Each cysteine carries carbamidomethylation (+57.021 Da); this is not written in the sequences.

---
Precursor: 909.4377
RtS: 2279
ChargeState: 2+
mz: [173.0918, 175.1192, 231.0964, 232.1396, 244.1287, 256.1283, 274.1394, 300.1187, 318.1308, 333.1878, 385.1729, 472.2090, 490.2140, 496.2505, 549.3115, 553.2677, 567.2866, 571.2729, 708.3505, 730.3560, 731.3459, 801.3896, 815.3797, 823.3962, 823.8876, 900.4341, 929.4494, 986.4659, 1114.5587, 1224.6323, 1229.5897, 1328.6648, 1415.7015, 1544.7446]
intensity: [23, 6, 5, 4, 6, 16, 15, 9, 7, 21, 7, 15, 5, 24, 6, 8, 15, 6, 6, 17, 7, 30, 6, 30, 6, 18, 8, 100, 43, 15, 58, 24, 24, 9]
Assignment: unassigned
Precursor neutral mass: 1816.861 Da

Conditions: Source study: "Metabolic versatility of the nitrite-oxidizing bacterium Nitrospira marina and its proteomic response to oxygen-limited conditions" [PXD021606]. Sample from Nitrospira marina Nb-295. Conditions of this sample: strain: Nb-295; material: cells. Digestion of the proteins employed trypsin. Instrument of acquisition: Q Exactive.